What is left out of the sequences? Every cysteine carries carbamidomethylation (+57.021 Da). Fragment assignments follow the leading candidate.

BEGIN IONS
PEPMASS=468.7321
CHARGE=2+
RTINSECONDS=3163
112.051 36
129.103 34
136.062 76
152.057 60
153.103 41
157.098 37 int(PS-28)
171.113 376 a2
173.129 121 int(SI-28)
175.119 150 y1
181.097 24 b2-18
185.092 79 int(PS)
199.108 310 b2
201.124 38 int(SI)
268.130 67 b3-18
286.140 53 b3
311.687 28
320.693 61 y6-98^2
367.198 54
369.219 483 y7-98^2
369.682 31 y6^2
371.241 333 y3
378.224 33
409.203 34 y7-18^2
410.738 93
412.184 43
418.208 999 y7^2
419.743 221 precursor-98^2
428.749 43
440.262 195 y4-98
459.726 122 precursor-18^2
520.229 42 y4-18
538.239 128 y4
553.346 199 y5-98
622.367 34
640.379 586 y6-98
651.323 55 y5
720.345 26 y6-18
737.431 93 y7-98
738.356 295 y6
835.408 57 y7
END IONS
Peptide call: TPSIS[Phospho]PVR, high
PTMs: phosphorylation on S5; Bonds covered: 6 of 7; Source protein: Catenin delta-2 (CTNND2, Q9UQB3); Protein positions: 1056-1063; Neutral mass: 935.450 Da; Residues whose order the peaks leave open: P6-V7

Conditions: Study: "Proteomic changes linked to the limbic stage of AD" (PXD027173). Sample source (organism): Homo sapiens. Sample conditions: material: brain tissue, entorhinal cortex; clinical group: Alzheimer's disease (Braak stage III-IV); extract: Fe(III)-IMAC phosphopeptide enrichment. The sample was digested using trypsin. Fragmentation by HCD; spectra measured on Q Exactive HF.